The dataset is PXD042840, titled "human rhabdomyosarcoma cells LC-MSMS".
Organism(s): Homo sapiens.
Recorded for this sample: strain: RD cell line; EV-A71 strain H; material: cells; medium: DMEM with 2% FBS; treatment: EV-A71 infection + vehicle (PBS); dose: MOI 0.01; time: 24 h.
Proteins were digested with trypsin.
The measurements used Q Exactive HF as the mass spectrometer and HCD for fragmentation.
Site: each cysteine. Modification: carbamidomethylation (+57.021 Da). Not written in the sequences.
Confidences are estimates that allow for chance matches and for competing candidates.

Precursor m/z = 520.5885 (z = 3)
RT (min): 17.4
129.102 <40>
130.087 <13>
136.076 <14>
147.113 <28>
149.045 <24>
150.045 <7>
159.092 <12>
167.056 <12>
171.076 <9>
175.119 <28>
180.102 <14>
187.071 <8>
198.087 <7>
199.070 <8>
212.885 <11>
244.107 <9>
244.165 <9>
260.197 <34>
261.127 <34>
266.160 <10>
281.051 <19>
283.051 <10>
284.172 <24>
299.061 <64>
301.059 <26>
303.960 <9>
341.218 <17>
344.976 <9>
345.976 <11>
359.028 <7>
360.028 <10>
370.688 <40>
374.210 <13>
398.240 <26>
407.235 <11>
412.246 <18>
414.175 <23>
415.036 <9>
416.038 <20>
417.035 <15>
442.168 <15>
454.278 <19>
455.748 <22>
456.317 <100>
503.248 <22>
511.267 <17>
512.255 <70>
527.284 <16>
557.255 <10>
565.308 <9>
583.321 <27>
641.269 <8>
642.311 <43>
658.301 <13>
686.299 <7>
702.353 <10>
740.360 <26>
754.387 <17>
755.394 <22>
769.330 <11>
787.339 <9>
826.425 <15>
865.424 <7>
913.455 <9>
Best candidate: ETKSEETLDEGPPK
Assignment confidence: 99%
Molecular formula: C65H106N16O28; Precursor error: +4.8 ppm; Bond coverage: 8 of 13; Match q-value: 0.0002; Taxon: Homo sapiens; Order not fixed by the main ion series: E1-K3, S4-T7
Fragment ions:
y1	147.113
y2	244.165
y3	341.218
y4	398.240
y5	527.284
y6	642.311
y7	755.394
b3^2+	180.102
y1-H2O	129.102
y1-NH3	130.087
b5-H2O	557.255
b6-H2O	686.299